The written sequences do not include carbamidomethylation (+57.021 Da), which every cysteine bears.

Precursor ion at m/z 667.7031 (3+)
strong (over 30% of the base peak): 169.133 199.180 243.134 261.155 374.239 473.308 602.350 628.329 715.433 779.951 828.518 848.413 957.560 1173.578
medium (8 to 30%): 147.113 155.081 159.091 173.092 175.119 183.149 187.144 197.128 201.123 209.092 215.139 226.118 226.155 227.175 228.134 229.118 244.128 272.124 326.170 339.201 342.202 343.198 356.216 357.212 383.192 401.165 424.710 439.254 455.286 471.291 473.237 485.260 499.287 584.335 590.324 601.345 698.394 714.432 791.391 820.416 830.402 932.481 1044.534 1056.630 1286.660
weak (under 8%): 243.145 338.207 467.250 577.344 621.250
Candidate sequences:
* KVN[+0.9840]GVEYGPVELIEVLNK - probable, 90%
Formula: C91H149N21O29
Calculated mass: 2000.0830 Da
Matched intensity: 85%
Bonds covered: 14 of 17
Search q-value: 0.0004
Species: Acetivibrio thermocellus
Measured neutral mass: 2000.087 Da
Stretches of unproven order: K1-N3, G4-V5
What each peak is: 147.113 -> y1, 155.081 -> internal GP, 169.133 -> internal PV-28, 197.128 -> internal PV, 199.180 -> internal LI-28, 201.123 -> internal VE-28, 215.139 -> internal EL-28, 227.175 -> internal LI, 228.134 -> internal LN, 229.118 -> internal VE, 243.134 -> internal EL, 243.145 -> y2-18, 244.128 -> y2-17, 261.155 -> y2, 272.124 -> internal VN[+0.9840]G, 326.170 -> b3-17, 338.207 -> internal ELI-18, 342.202 -> internal VEL, 343.198 -> b3, 356.216 -> internal ELI, 357.212 -> y3-17, 374.239 -> y3, 383.192 -> b4-17, 401.165 -> internal N[+0.9840]GVE, 424.710 -> b8(2+), 439.254 -> internal PVEL, 455.286 -> internal VELI, 471.291 -> a5, 473.237 -> b9(2+), 473.308 -> y4, 485.260 -> internal ELIE, 499.287 -> b5, 577.344 -> y10(2+), 584.335 -> y5-18, 602.350 -> y5, 628.329 -> b6, 715.433 -> y6, 791.391 -> b7, 820.416 -> a8, 828.518 -> y7, 830.402 -> b8-18, 848.413 -> b8, 957.560 -> y8, 1044.534 -> b10, 1056.630 -> y9, 1173.578 -> b11, 1286.660 -> b12

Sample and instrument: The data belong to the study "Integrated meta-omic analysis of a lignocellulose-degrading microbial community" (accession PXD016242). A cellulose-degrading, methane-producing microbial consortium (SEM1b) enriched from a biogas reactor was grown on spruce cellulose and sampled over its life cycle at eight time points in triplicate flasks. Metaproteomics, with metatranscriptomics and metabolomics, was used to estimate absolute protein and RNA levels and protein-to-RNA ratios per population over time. Sample conditions: organism: SEM1b microbial consortium (Ruminiclostridium thermocellum, Coprothermobacter proteolyticus, Methanothermobacter thermautotrophicus and others); material: cells from culture; medium: spruce cellulose medium; time: 13 h. The proteins were cleaved with trypsin. The instrument in this experiment was Q Exactive; ions were fragmented by HCD.